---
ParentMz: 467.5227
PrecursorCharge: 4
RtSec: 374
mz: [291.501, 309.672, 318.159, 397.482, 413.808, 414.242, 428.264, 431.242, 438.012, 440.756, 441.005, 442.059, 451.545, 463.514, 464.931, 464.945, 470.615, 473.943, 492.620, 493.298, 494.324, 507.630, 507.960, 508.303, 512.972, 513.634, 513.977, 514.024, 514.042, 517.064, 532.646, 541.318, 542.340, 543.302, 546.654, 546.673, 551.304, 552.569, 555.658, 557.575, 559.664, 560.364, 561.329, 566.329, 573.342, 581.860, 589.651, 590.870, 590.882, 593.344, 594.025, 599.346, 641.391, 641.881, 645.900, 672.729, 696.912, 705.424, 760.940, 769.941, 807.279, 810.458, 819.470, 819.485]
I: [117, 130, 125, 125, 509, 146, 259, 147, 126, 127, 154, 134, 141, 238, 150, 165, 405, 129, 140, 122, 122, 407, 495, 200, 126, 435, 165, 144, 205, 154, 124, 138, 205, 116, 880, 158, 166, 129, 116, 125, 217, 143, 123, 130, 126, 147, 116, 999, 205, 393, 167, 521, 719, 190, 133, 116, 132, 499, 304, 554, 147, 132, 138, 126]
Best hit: AGTVEQTPKKPGLRRQT
Estimated probability: 0.99
Molecular formula: C79H139N27O25
Monoisotopic mass: 1866.0435 Da
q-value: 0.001
Protein: Cyclin-dependent kinase inhibitor 1B (Cdkn1b, P46414)
Position in protein: 181-197
Ion assignments: 414.242 [y7++], 470.615 [y12+++], 513.634 [y13+++], 542.340 [y9++], 543.302 [y4-NH3], 546.654 [y14+++], 581.860 [y10-H2O++], 590.870 [y10++], 599.346 [y16+++], 641.391 [y11++], 696.912 [y12-NH3++], 705.424 [y12++], 760.940 [y13-H2O++], 769.941 [y13++], 810.458 [b15++], 819.470 [y14++]

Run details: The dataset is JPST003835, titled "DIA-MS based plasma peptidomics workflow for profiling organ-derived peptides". The sample analysed here came from Mus musculus. Was there a digestion step? No, the peptides were measured without protease treatment. MS used: timsTOF HT.